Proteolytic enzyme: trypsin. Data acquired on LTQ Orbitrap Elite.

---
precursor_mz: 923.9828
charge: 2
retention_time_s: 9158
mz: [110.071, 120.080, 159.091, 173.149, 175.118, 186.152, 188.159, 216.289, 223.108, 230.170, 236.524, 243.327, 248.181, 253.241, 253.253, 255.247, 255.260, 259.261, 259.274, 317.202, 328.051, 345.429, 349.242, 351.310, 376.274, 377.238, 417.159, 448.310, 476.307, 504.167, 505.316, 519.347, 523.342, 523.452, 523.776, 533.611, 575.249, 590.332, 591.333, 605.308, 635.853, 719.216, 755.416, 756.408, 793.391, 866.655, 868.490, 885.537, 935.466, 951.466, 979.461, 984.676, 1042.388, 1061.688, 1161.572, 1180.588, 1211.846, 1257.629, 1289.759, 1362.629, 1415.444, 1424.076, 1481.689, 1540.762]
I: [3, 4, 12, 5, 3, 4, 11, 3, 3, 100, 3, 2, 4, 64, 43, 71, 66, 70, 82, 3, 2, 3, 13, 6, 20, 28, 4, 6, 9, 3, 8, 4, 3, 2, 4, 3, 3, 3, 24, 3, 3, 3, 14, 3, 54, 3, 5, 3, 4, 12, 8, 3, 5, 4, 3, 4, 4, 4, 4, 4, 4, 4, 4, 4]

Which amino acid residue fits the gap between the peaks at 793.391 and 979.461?
Difference 186.070, in line with tryptophan (W) (residue mass 186.079).

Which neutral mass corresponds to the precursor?
The expression (m/z − 1.00728) × 2 evaluates to 1845.951 Da.

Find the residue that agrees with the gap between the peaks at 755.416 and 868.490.
The step is 113.074; leucine or isoleucine (L/I) has residue mass 113.084 and matches it.

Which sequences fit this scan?
[TMT6plex]-FVDSDWISYEK[TMT6plex] (99%)

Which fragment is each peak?
120.080 is Imm-F | 159.091 is Imm-W | 230.170 is intact tag | 349.242 is a1 | 376.274 is y1 | 377.238 is b1 | 417.159 is int. VDSD | 448.310 is a2 | 476.307 is b2 | 505.316 is y2 | 591.333 is b3 | 755.416 is y4 | 793.391 is b5 | 868.490 is y5 | 979.461 is b6 | 1161.572 is b8-H2O

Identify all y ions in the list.
y1, y2, y4 and y5.

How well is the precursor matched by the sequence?
The mass error is -2.4 ppm, as the calculated m/z is 923.9850.

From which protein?
Small subunit ribosomal protein S9 (MGAL_10B036951, A0A8B6GKA0), residues 205 to 215.